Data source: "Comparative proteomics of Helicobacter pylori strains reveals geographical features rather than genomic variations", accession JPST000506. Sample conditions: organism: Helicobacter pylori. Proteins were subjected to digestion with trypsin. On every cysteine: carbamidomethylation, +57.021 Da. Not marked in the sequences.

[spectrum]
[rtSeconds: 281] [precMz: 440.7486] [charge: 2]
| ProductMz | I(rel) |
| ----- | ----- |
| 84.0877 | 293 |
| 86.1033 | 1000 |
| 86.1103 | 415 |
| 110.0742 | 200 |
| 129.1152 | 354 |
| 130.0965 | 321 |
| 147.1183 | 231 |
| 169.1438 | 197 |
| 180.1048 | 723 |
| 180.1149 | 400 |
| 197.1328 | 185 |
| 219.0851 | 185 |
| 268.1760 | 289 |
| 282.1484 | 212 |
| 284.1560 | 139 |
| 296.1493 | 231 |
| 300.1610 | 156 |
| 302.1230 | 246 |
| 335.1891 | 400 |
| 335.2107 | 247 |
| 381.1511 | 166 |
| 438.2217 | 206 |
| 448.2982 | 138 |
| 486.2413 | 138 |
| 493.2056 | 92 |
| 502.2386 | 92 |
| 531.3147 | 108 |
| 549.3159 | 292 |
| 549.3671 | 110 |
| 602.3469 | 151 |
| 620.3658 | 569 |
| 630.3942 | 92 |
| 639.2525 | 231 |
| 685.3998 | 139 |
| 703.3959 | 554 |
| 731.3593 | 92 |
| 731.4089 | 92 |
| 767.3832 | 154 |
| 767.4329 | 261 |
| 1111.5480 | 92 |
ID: IM(ox)ATLSTK
Posterior probability: 99%
Modifications: oxidation on M2
Elemental formula: C37H69N9O13S
Monoisotopic mass: 879.4736 Da
Mass error: +10.3 ppm
Intensity explained: 22%
Bonds covered: 4 of 7
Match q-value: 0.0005
From protein: DNA gyrase subunit A (gyrA, P48370)
Location: 599-606
Taxon: Helicobacter pylori
Neutral mass: 879.483 Da
Ions assigned: 335.1891 [y3], 531.3147 [y5-H2O], 549.3159 [y5], 602.3469 [y6-H2O], 620.3658 [y6], 703.3959 [y7-CH4SO], 767.3832 [y7]